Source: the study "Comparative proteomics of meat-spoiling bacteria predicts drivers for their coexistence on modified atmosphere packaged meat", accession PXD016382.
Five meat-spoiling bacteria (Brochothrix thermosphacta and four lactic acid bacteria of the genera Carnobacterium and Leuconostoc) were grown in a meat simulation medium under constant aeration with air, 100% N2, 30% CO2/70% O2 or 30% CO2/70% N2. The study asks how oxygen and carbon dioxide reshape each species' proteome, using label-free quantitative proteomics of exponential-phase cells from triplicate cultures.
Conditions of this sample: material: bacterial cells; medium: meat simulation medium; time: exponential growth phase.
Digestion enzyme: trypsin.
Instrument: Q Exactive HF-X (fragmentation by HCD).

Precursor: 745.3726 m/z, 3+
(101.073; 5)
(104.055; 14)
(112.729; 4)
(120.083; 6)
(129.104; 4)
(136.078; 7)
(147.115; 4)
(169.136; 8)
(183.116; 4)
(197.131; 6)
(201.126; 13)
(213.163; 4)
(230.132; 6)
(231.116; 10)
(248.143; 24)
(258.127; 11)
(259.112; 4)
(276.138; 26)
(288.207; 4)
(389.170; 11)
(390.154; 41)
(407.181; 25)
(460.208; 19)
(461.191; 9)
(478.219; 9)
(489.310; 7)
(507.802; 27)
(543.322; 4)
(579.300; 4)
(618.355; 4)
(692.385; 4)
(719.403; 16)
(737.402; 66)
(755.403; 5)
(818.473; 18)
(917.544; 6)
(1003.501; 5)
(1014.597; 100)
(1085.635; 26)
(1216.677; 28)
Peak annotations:
m/z 579.30: y5
m/z 692.39: y6
m/z 1003.50: y18^2+
m/z 201.13: a2
m/z 104.06: imm M
m/z 136.08: imm Y
Possible peptides:
1. EVGLTDVHLDENGYLM(ox)GTVR (0.60)
Measured neutral mass: 2233.096 Da